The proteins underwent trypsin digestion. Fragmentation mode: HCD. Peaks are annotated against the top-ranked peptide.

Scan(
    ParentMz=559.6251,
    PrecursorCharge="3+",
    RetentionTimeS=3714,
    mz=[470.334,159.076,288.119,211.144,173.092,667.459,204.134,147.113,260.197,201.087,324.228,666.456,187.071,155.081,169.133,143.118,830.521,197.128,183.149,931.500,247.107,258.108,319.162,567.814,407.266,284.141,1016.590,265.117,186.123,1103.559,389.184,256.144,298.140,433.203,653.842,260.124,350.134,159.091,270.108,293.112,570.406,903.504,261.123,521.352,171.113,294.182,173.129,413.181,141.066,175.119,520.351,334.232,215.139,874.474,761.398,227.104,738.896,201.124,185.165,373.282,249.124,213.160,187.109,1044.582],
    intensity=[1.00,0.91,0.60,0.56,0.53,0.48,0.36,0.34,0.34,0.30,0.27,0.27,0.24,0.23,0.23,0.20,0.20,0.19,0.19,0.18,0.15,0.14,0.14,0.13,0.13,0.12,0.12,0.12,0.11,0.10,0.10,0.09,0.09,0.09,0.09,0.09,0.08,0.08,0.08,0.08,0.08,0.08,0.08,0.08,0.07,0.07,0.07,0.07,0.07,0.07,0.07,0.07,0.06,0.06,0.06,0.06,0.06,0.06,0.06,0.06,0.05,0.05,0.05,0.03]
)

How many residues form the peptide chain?
Its length is 16 residues.

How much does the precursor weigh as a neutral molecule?
The expression (m/z − 1.00728) × 3 evaluates to 1675.853 Da.

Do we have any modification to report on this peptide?
No.

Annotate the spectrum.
{"147.113": "y1", "204.134": "y2", "319.162": "y3", "433.203": "y4", "567.814": "y10++", "653.842": "y12++", "738.896": "y14++", "201.087": "b2", "258.108": "b3", "186.123": "y2-H2O", "187.109": "y2-NH3", "173.092": "a2"}

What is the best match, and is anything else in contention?
AEGLGDGYRLVINDGK [almost certain]